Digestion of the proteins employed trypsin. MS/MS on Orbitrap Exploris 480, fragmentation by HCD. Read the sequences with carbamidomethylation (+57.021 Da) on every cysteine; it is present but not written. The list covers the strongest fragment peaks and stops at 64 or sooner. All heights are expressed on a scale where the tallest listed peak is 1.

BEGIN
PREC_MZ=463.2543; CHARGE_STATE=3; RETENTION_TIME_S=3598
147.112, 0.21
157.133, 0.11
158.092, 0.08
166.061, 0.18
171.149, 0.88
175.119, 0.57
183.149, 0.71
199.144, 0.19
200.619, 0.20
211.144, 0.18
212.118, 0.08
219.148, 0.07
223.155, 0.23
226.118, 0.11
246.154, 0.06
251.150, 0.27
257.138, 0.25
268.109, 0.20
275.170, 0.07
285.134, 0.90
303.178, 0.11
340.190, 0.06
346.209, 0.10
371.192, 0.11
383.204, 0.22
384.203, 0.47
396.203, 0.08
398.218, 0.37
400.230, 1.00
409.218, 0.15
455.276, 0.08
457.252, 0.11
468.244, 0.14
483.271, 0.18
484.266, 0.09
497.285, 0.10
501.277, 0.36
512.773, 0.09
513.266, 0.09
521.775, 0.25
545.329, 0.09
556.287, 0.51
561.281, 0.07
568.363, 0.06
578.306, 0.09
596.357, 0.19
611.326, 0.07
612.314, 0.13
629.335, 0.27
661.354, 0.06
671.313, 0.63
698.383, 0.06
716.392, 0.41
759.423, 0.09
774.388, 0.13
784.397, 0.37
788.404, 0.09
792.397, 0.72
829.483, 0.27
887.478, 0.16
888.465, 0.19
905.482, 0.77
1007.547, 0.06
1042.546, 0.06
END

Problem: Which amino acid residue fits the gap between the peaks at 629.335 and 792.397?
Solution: The spacing comes out at 163.062. That corresponds to tyrosine (Y), residue mass 163.063.

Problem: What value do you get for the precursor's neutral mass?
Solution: 1386.741 Da, the result of (m/z minus 1.00728) times 3.

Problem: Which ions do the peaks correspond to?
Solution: y1 +R at 175.12, y2 +Q at 303.18, y3 +P at 400.23, y3++ at 200.62, y4 +T at 501.28, y5 +Q at 629.34, y6 +Y at 792.40, y7 +L at 905.48, y8 +H at 1042.55, y8++ at 521.78, b2 +VV at 199.14, b3 +F at 346.21, b4 +H at 483.27, b5 +L at 596.36, b6 +Y at 759.42, b7 +Q at 887.48, y1-NH3 at 158.09, y3-NH3 at 383.20, y5-H2O at 611.33, y5-NH3 at 612.31, y6-H2O at 774.39, y7-NH3 at 888.47, y8-H2O++ at 512.77, y8-NH3++ at 513.27, a2 at 171.15, a4 at 455.28, a5 at 568.36, prec-H2O+++ at 457.25, internal HL-CO at 223.16, internal PQ at 226.12, internal HL at 251.15, internal FH-CO at 257.14, internal FH at 285.13, internal VFH at 384.20, internal FHL at 398.22, internal VFHL at 497.29, internal FHLY at 561.28

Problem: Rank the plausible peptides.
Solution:
#1 VVFHLYQTPQR (confidence 0.99)
Looks chimeric with: AALDFYAR, 2+, precursor 463.74. Ions: y2 at 246.15, b4 at 371.19, y3 at 409.22, y4 at 556.29, y5 at 671.31, y6 at 784.40